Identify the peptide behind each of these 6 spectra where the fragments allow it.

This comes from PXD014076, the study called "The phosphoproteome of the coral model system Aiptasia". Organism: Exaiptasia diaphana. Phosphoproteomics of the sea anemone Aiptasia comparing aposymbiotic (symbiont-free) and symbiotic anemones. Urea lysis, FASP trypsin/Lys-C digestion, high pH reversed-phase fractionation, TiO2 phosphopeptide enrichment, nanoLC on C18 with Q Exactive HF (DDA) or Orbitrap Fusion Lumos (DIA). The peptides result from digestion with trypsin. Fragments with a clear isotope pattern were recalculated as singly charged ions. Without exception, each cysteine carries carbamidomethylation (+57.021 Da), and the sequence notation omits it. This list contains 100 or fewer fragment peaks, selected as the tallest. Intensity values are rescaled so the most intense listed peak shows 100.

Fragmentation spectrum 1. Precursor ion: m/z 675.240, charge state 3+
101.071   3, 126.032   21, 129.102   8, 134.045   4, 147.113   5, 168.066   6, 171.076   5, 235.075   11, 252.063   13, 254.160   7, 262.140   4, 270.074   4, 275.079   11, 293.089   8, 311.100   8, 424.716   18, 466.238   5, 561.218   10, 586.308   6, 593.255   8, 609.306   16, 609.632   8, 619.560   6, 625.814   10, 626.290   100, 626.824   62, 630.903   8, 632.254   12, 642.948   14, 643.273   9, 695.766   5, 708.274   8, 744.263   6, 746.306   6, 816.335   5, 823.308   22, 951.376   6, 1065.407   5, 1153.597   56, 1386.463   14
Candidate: S(ph)RS(ph)PAANDNQDDSRDTD [highly likely]
PTMs: phosphorylation on S1 and phosphorylation on S3; Intensity explained: 15%; Cleavages seen: 6 of 16; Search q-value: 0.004; Order taken from the database: S1-D8, S13-T16
Peak identities:
ion	m/z
y7	823.308
b6-H3PO4	632.254
b5-H3PO4	561.218
y5	593.255
y6	708.274
b7-H3PO4	746.306
y8	951.376
y9	1065.407
y1	134.045
imm. Q	101.071

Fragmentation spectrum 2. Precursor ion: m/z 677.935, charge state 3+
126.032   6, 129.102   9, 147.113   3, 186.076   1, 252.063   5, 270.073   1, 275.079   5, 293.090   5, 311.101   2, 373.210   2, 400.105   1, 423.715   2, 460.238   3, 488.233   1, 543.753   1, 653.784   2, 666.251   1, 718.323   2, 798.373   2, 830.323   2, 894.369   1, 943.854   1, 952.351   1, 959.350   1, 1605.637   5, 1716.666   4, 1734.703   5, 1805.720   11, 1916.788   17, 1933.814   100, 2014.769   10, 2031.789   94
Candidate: KAES(ph)DDSDEEKEESPEK [highly likely]
PTMs: phosphorylation on S4; Intensity explained: 47%; Cleavages seen: 8 of 16; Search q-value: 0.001; Taxon: Exaiptasia diaphana; Order taken from the database: A2-D6, S7-E9, P15-E16
Peak identities:
ion	m/z
parent	2031.789
y16-H3PO4	1805.720
y1-H2O	129.102
y15-H3PO4	1734.703
y14-H3PO4	1605.637
y1	147.113
y4	460.238
y6	718.323
y11 2+	653.784
y7 2+	423.715
y3	373.210
b8-H3PO4	830.323
y16 2+	952.351
b16-H3PO4 2+	894.369
y9-H2O 2+	543.753
y8 2+	488.233
b9-H3PO4	959.350

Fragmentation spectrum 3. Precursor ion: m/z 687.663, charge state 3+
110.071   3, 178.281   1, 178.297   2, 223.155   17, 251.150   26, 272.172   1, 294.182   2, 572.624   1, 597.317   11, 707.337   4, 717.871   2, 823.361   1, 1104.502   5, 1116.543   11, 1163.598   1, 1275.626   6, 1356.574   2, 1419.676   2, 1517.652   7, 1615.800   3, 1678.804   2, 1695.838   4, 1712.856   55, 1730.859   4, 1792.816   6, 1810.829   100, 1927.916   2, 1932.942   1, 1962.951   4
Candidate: HLPPVPSNDSRPS(ph)PPMPR [more likely than not] or HLPPVPSNDS(ph)RPSPPMPR [less likely]
Same sequence; the site is what is uncertain.
Peak identities, assuming the first:
ion	m/z
y16	1810.829
y16-H3PO4	1712.856
b2	251.150
a2	223.155
y5	597.317
y13	1517.652
y16-H2O	1792.816
y9	1104.502
imm. H	110.071
y15-H3PO4	1615.800
y13-H3PO4	1419.676
internal PPV	294.182
y2	272.172

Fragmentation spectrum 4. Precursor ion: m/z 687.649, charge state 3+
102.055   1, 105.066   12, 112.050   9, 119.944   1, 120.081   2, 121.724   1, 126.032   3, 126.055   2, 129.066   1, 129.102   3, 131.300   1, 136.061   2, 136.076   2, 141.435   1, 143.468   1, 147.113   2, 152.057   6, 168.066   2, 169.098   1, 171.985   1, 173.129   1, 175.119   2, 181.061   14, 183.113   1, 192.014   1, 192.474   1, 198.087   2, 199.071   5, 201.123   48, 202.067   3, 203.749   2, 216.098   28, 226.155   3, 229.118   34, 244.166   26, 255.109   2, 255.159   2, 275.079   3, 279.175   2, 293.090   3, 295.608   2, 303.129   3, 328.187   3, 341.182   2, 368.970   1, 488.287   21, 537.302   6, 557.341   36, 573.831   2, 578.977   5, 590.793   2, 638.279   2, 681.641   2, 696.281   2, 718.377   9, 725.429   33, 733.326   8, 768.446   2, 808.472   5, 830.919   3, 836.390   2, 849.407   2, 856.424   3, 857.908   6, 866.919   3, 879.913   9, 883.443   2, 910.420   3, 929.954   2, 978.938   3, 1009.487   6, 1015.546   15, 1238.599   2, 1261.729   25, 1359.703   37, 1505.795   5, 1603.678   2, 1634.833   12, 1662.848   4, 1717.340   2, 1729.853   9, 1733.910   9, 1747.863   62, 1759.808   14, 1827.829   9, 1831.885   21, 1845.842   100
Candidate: SQSSGFRES(ph)PSLTEPFPK [highly likely]
PTMs: phosphorylation on S9; Intensity explained: 49%; Cleavages seen: 8 of 17; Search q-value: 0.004; Order taken from the database: S1-Q2, G5-S9, P10-L12, T13-E14, P15-F16
Peak identities:
ion	m/z
y16	1845.842
y16-H3PO4	1747.863
internal SL	201.123
b2	216.098
y2	244.166
y4	488.287
y9	1015.546
y15 2+	879.913
y6	718.377
y16-H2O	1827.829
b7-NH3	733.326
b2-NH3	199.071
y1-H2O	129.102
y17-NH3 2+	978.938
y2-H2O	226.155
y15-H3PO4 2+	830.919
b3	303.129
y14 2+	836.390
y1	147.113
parent-H2O 3+	681.641
b2-H2O	198.087
imm. F	120.081
internal SL-CO	173.129
internal SL-H2O	183.113
imm. E	102.055

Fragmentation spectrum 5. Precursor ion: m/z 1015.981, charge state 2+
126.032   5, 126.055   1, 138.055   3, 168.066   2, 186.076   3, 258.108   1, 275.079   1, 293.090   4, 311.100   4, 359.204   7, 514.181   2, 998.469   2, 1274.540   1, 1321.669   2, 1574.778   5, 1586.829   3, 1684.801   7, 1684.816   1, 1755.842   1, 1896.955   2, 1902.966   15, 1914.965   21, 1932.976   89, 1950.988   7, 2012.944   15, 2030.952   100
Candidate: SSTAPLSLSYSARPSS(ph)PSR [more likely than not] or SSTAPLSLSYSARPS(ph)SPSR [less likely]
Same sequence; the site is what is uncertain.
Peak identities, assuming the first:
ion	m/z
parent	2030.952
y3	359.204
y15	1684.801
b16-H3PO4	1574.778
y15-H3PO4	1586.829
b13	1321.669
y11	1274.540
b3-H2O	258.108
y16	1755.842

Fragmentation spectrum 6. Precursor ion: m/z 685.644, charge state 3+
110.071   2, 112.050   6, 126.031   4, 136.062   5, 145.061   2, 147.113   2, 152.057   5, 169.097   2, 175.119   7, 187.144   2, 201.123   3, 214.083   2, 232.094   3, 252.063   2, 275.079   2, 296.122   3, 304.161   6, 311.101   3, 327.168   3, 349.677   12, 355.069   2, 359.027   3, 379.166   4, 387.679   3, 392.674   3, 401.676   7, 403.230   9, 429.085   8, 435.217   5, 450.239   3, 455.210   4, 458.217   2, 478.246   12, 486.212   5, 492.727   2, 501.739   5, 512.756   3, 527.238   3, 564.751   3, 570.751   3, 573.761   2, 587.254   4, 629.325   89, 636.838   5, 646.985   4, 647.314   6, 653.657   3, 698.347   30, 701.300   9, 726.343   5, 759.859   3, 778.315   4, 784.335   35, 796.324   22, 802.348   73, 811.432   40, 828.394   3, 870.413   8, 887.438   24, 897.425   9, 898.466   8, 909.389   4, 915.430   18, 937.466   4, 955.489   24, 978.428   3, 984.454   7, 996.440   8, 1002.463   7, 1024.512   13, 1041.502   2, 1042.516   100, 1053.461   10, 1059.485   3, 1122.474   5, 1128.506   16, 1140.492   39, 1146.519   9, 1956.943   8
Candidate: SNFHTNTISGSLS(ph)PEVER [almost certain]
PTMs: phosphorylation on S13; Intensity explained: 83%; Cleavages seen: 14 of 17; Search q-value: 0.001; Order taken from the database: N2-H4, P14-E15
Peak identities:
ion	m/z
y10-H3PO4	1042.516
y5	629.325
b7	802.348
y7-H3PO4	811.432
y10	1140.492
b7-H2O	784.335
y6-H3PO4	698.347
a8	887.438
y9-H3PO4	955.489
y6	796.324
b8	915.430
b11-H2O	1128.506
y6-H3PO4 2+	349.677
y9-H3PO4 2+	478.246
y9	1053.461
b6	701.300
y3	403.230
b8-H2O	897.425
b11	1146.519
y8	996.440
y8-H3PO4	898.466
y17 2+	984.454
b7 2+	401.676
y1	175.119
b9	1002.463
y2	304.161
b9 2+	501.739
b4	486.212
y10-H2O	1122.474
y7 2+	455.210
b5	587.254
y6-H2O	778.315
y10 2+	570.751
b10	1059.485
internal SGS	232.094
b7-H2O 2+	392.674
internal IS	201.123
y8-H2O	978.428
b11-H2O 2+	564.751
y9 2+	527.238
b8 2+	458.217
internal SG	145.061
b11 2+	573.761
internal SGS-H2O	214.083
b9-H2O 2+	492.727
imm. H	110.071